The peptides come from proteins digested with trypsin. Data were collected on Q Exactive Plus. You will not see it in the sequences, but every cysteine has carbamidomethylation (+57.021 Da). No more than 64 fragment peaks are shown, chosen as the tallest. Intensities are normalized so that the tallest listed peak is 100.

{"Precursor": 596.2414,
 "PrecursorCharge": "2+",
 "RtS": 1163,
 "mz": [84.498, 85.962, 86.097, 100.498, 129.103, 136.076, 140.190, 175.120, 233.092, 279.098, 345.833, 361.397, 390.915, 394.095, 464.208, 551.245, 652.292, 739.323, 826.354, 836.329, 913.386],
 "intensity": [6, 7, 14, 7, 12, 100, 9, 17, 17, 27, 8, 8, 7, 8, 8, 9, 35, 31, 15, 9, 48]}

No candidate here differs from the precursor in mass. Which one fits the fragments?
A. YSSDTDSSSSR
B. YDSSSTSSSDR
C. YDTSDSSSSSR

B, namely YDSSSTSSSDR. Matched b and y ions per candidate: 2 for A, 8 for B and 3 for C.

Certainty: 0.99
Matched peaks: 175.120 [y_1]; 464.208 [y_4]; 551.245 [y_5]; 652.292 [y_6]; 739.323 [y_7]; 826.354 [y_8]; 913.386 [y_9]; 279.098 [b_2]; 136.076 [imm(Y)]